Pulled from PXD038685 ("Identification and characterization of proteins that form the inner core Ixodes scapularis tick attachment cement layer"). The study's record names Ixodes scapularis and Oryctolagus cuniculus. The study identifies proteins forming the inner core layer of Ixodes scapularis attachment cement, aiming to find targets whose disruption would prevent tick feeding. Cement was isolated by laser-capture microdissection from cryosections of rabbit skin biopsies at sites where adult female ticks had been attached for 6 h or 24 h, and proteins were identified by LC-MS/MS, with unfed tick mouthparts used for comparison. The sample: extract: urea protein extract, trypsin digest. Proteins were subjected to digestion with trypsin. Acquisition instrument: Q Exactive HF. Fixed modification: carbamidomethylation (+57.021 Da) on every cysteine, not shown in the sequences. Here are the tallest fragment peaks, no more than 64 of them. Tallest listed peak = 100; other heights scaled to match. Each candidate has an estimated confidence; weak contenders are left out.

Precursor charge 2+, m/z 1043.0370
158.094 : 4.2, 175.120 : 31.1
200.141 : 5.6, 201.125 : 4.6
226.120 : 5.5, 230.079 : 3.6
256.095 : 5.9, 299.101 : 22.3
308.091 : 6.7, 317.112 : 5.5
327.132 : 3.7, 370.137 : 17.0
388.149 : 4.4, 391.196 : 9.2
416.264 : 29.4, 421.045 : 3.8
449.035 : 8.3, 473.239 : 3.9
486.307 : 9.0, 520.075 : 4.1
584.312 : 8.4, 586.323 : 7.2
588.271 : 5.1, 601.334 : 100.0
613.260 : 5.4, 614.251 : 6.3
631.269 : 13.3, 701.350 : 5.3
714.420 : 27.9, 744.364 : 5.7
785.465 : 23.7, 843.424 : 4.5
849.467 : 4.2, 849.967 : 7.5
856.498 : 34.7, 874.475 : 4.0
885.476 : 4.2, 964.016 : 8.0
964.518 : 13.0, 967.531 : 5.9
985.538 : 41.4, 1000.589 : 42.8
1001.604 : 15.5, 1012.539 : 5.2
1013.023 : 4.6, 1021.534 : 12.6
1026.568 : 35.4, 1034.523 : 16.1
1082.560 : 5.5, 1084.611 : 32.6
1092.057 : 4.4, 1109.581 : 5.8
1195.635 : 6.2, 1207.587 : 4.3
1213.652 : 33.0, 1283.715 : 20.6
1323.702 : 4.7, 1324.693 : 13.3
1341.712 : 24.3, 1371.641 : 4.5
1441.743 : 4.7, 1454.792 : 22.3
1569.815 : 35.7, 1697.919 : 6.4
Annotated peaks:
y1 +R	175.120
y3 +TD	391.196
y5 +PI	601.334
y6 +L	714.420
y7 +A	785.465
y8 +A	856.498
y9 +E	985.538
y10 +V	1084.611
y11 +E	1213.652
y12 +Q	1341.712
y13 +L	1454.792
y14 +D	1569.815
y15 +K	1697.919
y15++	849.467
y18++ +ASA	964.016
b2 +[Carbamyl]-DA	230.079
b3 +S	317.112
b4 +A	388.149
b6 +KD	631.269
b7 +L	744.364
b13	1371.641
y1-NH3	158.094
y5-NH3	584.312
y9-H2O	967.531
y11-H2O	1195.635
y12-H2O	1323.702
y12-NH3	1324.693
b3-H2O	299.101
b4-H2O	370.137
b6-H2O	613.260
b6-NH3	614.251
precursor-NH3++	1034.523
internal-AK	200.141
y15++ isotope	849.967
y18++ isotope	964.518
Peptide call: [Carbamyl]-DASAKDLQEVEAALPITDR, probability 90%
Explained intensity: 69% | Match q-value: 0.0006 | Precursor neutral mass: 2084.059 Da